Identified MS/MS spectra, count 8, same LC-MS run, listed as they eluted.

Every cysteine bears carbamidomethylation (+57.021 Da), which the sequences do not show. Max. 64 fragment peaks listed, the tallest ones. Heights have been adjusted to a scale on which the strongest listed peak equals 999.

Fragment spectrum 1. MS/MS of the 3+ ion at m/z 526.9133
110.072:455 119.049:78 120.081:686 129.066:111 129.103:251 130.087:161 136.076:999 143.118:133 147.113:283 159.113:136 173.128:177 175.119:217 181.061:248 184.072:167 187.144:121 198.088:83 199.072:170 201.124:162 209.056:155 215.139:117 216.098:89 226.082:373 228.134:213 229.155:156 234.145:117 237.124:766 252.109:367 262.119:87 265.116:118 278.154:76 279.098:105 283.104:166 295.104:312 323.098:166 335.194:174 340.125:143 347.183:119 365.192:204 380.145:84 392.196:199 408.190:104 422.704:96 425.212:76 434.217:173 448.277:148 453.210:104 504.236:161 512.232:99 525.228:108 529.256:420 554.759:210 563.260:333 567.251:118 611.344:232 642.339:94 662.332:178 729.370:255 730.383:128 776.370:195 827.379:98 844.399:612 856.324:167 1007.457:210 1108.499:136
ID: ENGGLTYDSIHNMK
Certainty: 99%
Labelled peaks: 110.072 immonium H | 129.103 y1-H2O | 130.087 y1-NH3 | 136.076 immonium Y | 147.113 y1 | 173.128 internal SI-CO | 187.144 internal LT-CO | 201.124 internal SI | 215.139 internal LT | 216.098 a2 | 226.082 b2-H2O | 228.134 internal GGL | 237.124 internal TY-CO | 252.109 internal HN | 265.116 internal TY | 278.154 y2 | 279.098 internal YD | 283.104 b3-H2O | 340.125 b4-H2O | 365.192 y6(2+) | 380.145 internal TYD | 392.196 y3 | 422.704 y7(2+) | 453.210 b5-H2O | 504.236 y8(2+) | 512.232 y4-NH3 | 529.256 y4 | 554.759 y9(2+) | 642.339 y5 | 729.370 y6 | 827.379 y7-NH3 | 844.399 y7 | 1007.457 y8

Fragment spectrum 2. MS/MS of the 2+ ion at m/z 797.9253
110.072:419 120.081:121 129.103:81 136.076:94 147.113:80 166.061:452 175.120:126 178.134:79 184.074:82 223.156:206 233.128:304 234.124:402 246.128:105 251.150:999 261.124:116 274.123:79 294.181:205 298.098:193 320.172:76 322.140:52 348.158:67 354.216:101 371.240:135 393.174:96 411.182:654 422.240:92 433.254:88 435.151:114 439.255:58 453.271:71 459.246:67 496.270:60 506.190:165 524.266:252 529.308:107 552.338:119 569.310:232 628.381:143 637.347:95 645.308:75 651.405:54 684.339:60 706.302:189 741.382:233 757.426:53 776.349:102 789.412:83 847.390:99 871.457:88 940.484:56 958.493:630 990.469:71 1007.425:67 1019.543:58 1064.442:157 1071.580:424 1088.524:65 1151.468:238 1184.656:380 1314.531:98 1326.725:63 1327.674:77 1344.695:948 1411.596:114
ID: IHCLISNEVSAPVR
Certainty: 99%
Labelled peaks: 110.072 immonium H | 175.120 y1 | 223.156 a2 | 246.128 internal CL-CO | 251.150 b2 | 274.123 internal CL | 298.098 internal HC | 354.216 y3-NH3 | 371.240 y3 | 393.174 b3-H2O | 411.182 b3 | 496.270 a4 | 524.266 b4 | 529.308 y5 | 628.381 y6 | 637.347 b5 | 741.382 y13(2+) | 757.426 y7 | 789.412 p-NH3(2+) | 871.457 y8 | 940.484 y9-H2O | 958.493 y9 | 1071.580 y10 | 1184.656 y11 | 1327.674 y12-NH3 | 1344.695 y12

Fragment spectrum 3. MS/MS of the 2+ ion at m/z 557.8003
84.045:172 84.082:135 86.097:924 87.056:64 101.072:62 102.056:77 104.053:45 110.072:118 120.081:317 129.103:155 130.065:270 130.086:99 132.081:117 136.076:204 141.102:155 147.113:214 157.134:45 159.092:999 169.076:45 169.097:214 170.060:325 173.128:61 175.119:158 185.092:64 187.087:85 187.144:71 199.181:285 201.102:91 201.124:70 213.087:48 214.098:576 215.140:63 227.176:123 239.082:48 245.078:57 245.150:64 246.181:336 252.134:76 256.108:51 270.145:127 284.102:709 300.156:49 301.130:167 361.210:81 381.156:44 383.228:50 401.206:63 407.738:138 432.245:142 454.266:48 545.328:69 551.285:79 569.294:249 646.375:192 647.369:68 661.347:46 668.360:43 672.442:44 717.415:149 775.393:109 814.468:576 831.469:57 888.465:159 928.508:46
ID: WNPATLADVK
Certainty: 99%
Labelled peaks: 84.082 immonium K-NH3 | 86.097 immonium L/I | 87.056 immonium N | 129.103 y1-H2O | 130.086 y1-NH3 | 141.102 internal PA-CO | 147.113 y1 | 159.092 immonium W | 169.097 internal PA | 187.144 internal TL-CO | 215.140 internal TL | 246.181 y2 | 252.134 internal PAT-H2O | 270.145 internal PAT | 284.102 b2-NH3 | 300.156 internal LAD | 301.130 b2 | 361.210 y3 | 381.156 b3-NH3 | 383.228 internal PATL | 401.206 internal TLAD | 407.738 y8(2+) | 432.245 y4 | 454.266 internal PATLA | 545.328 y5 | 569.294 internal PATLAD | 646.375 y6 | 717.415 y7 | 814.468 y8 | 928.508 y9

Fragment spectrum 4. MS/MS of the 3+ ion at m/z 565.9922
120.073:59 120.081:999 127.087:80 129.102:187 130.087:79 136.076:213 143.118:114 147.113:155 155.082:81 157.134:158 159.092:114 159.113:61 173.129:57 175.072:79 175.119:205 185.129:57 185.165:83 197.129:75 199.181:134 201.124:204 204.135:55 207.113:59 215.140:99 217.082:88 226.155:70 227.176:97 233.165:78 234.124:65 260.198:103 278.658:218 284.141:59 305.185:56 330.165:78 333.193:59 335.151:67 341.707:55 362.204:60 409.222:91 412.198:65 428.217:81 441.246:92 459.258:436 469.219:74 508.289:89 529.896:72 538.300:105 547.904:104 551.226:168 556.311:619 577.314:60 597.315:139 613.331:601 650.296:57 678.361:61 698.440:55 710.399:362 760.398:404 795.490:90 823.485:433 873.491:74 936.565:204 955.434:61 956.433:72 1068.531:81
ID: KPWQGILLFGPPGTGK
Certainty: 99%
Labelled peaks: 120.081 immonium F | 127.087 internal GP-CO | 129.102 y1-H2O | 130.087 y1-NH3 | 147.113 y1 | 155.082 internal GP | 159.092 immonium W | 199.181 internal IL-CO | 204.135 y2 | 226.155 b2 | 227.176 internal IL | 278.658 y6(2+) | 284.141 internal PW | 305.185 y3 | 362.204 y4 | 412.198 internal PWQ | 441.246 y5-H2O | 459.258 y5 | 469.219 internal PWQG | 538.300 y6-H2O | 556.311 y6 | 597.315 b5 | 613.331 y7 | 710.399 b6 | 760.398 y8 | 795.490 a7 | 823.485 b7 | 873.491 y9 | 936.565 b8

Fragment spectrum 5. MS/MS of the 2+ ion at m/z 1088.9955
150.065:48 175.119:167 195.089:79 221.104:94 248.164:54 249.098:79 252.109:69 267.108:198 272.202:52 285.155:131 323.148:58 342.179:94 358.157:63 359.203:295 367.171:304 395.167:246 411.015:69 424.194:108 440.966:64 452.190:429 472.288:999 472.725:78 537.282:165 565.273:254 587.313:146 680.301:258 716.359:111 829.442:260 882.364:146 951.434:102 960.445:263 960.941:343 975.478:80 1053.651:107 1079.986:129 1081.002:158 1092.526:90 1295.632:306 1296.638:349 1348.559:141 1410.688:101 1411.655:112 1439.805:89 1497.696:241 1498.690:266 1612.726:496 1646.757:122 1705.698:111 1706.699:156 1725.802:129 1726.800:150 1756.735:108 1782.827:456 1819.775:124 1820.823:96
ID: GAEHGIDSDGFFDLEDLPSR
Certainty: 99%
Labelled peaks: 175.119 y1 | 195.089 internal HG | 249.098 internal EH-H2O | 267.108 internal EH | 342.179 y3-NH3 | 359.203 y3 | 367.171 a4 | 395.167 b4 | 424.194 a5 | 452.190 b5 | 472.288 y4 | 537.282 a6 | 565.273 b6 | 587.313 y5 | 680.301 b7 | 716.359 y6 | 829.442 y7 | 882.364 b9 | 951.434 y17-H2O(2+) | 960.445 y17(2+) | 960.941 y17(2+) iso1 | 1079.986 p-H2O(2+) | 1295.632 y11 | 1296.638 y11 iso1 | 1348.559 b13 | 1497.696 y13 | 1498.690 y13 iso1 | 1612.726 y14 | 1705.698 b16 | 1706.699 b16 iso1 | 1725.802 y15 | 1726.800 y15 iso1 | 1782.827 y16

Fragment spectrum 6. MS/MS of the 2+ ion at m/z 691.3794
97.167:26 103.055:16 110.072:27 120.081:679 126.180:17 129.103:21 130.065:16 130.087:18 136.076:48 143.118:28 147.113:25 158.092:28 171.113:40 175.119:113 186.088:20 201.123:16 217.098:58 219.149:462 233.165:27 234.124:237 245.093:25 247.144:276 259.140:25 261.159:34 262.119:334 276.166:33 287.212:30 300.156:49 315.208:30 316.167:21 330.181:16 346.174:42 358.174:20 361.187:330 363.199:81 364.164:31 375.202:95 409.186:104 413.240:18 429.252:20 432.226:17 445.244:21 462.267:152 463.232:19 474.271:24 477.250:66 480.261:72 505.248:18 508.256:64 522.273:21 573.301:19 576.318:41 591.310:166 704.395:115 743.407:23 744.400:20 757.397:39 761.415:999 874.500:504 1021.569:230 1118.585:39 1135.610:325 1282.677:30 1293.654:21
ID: VFNFLGLEVSTR
Certainty: 99%
Labelled peaks: 120.081 immonium F | 143.118 internal LG-CO | 158.092 y1-NH3 | 171.113 internal LG | 175.119 y1 | 219.149 a2 | 233.165 internal FL-CO | 234.124 internal FN-CO | 247.144 b2 | 259.140 y2-NH3 | 261.159 internal FL | 262.119 internal FN | 276.166 y2 | 300.156 internal GLE | 346.174 y3-NH3 | 361.187 b3 | 363.199 y3 | 375.202 internal NFL | 409.186 internal FNF | 413.240 internal LGLE | 432.226 internal NFLG | 445.244 y4-NH3 | 462.267 y4 | 480.261 a4 | 508.256 b4 | 522.273 internal FNFL | 573.301 y5-H2O | 591.310 y5 | 704.395 y6 | 743.407 y7-H2O | 761.415 y7 | 874.500 y8 | 1021.569 y9 | 1118.585 y10-NH3 | 1135.610 y10 | 1282.677 y11

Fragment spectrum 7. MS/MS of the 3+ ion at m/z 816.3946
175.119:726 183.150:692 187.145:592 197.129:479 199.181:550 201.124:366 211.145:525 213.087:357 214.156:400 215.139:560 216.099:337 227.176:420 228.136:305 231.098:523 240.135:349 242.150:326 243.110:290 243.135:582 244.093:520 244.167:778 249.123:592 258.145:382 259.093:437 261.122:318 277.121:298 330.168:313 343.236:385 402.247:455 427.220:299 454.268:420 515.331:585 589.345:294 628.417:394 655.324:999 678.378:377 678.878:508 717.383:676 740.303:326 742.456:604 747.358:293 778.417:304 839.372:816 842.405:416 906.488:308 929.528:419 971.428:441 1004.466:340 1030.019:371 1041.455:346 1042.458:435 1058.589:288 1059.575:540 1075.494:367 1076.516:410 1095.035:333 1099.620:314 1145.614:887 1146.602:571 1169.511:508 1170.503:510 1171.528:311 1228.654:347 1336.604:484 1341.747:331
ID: EEMSEEDQKLEEDLNLLVQR
Certainty: 90%
Labelled peaks: 175.119 y1 | 231.098 a2 | 259.093 b2 | 402.247 y3 | 515.331 y4 | 628.417 y5 | 742.456 y6 | 1095.035 y18(2+) | 1099.620 y9 | 1228.654 y10 | 1341.747 y11
Probably mixed in: HEEIACVMAQLELS (2+, m/z 815.38): 740.303 b6 | 839.372 b7 | 1041.455 b9 | 1169.511 b10

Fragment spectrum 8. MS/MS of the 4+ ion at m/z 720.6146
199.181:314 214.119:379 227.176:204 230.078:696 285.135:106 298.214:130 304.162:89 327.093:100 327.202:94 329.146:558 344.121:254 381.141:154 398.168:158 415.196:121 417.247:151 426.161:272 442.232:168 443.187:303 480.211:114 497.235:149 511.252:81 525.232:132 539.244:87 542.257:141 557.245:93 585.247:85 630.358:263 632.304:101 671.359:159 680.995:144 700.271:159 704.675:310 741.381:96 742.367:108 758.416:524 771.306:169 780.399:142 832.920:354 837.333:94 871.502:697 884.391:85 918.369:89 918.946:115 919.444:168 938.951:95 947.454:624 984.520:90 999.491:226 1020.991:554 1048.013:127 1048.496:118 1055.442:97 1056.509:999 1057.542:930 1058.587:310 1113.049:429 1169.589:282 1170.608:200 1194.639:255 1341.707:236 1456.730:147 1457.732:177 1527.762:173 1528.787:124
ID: VNDNVLIAFGGDHADFHWLQNVIER
Certainty: 99%
Labelled peaks: 199.181 internal LI-CO | 214.119 b2 | 227.176 internal LI | 230.078 internal ND | 285.135 internal FH | 298.214 internal LIA | 304.162 y2 | 327.202 internal NVL | 329.146 b3 | 344.121 internal NDN | 415.196 a4 | 417.247 y3 | 426.161 b4-NH3 | 442.232 internal DNVL | 443.187 b4 | 525.232 b5-NH3 | 542.257 b5 | 630.358 y5 | 671.359 y10(2+) | 680.995 y17(3+) | 704.675 y18(3+) | 742.367 y19(3+) | 758.416 y6 | 832.920 y13(2+) | 871.502 y7 | 918.946 y15(2+) | 919.444 y15(2+) iso1 | 947.454 y16(2+) | 1020.991 y17(2+) | 1056.509 y18(2+) | 1113.049 y19(2+) | 1169.589 y20(2+) | 1194.639 y9 | 1341.707 y10 | 1456.730 y11 | 1457.732 y11 iso1 | 1527.762 y12

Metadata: Digestion protease: trypsin. MS/MS fragmentation: HCD.